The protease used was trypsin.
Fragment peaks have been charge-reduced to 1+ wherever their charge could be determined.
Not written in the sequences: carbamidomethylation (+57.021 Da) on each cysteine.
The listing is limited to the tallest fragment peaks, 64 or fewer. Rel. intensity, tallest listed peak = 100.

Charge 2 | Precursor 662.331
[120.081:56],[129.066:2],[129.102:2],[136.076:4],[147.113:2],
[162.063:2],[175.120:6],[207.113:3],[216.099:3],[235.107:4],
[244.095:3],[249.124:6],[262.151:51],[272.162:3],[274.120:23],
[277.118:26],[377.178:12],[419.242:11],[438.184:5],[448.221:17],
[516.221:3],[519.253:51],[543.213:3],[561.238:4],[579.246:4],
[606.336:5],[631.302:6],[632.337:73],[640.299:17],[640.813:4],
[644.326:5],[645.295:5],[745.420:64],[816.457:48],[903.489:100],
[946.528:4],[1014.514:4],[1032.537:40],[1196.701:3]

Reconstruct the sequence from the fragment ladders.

Since the precursor at m/z 662.331 has charge 2+, its neutral mass is 1322.647 Da.

For the y series, read from the C-terminus and start from water plus a proton (19.018):
y1 175.120: +156.102 = R
y2 262.151: +87.031 = S
y3 377.178: +115.027 = D
y5 519.253: +142.075 = possibly A + A
y6 632.337: +113.084 = L/I
y7 745.420: +113.083 = L/I
y8 816.457: +71.037 = A
y9 903.489: +87.032 = S
y10 1032.537: +129.048 = E
The last y ion falls 291.12 short of MH+, which corresponds to a gap consistent with Q + Y

Result: [291.12 Da]ESALL[142.075 Da]DSR, incomplete where a mass is shown. Any L could be I.

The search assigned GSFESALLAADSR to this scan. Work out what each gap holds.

GSF accounts for the 291.12 gap (calc. 291.122).
AA accounts for the 142.075 gap (calc. 142.074).
Whole peptide: calculated 1322.647 Da, measured 1322.647.

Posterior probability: 0.99
Ion assignments: 175.12 = y1 +R | 262.15 = y2 +S | 377.18 = y3 +D | 519.25 = y5 +AA | 632.34 = y6 +L | 745.42 = y7 +L | 816.46 = y8 +A | 903.49 = y9 +S | 1032.54 = y10 +E | 579.25 = b6 | 1014.51 = y10-H2O | 274.12 = b3-H2O | 207.11 = int SF-CO | 235.11 = int SF | 249.12 = int FE-CO | 272.16 = int SAL | 277.12 = int FE | 120.08 = imm F